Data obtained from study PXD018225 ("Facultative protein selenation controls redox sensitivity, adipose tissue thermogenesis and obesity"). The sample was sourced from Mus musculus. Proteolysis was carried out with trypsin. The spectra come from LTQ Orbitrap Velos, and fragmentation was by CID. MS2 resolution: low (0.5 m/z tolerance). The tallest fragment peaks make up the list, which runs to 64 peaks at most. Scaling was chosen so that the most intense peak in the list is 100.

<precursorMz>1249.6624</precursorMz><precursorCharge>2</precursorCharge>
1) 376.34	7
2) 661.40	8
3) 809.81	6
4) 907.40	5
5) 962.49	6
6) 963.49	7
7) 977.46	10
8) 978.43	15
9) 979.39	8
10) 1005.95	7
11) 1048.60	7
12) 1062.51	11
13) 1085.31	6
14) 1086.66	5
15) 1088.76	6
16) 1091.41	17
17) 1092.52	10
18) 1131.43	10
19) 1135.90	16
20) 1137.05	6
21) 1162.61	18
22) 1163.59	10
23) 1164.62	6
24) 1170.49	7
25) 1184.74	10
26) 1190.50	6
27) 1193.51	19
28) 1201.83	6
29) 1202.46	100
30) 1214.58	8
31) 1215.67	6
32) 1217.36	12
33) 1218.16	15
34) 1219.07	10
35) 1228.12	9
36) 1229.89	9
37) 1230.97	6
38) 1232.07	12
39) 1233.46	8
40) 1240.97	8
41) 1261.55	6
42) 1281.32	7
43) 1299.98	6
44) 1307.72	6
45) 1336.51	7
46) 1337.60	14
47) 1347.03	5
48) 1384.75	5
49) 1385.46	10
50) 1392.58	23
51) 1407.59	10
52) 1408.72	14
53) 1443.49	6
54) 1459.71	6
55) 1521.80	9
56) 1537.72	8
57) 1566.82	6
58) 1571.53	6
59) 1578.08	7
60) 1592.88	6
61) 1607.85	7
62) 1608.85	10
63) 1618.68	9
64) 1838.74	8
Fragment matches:
376.34 y1 +K(tmt)
661.40 y3 +WV
962.49 y6 +ATE
1407.59 y11
907.40 b6
978.43 b7 +A
1091.41 b8 +I
1336.51 b11 +ASS
1607.85 b14 +SLA
1162.61 y8 or b9
979.39 b7 13C
1092.52 b8 13C
First choice: (tmt)-TFGC(nem)GSAIASSSLATEWVK(tmt) [fairly confident]
Mass error: +7.0 ppm; Bonds covered: 8 of 18; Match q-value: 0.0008; Source protein: Iron-sulfur cluster assembly enzyme ISCU (Iscu, Q9D7P6); Taxon: Mus musculus; Stretches of unproven order: T1-S6, A9-S11, S12-L13, T15-E16, W17-V18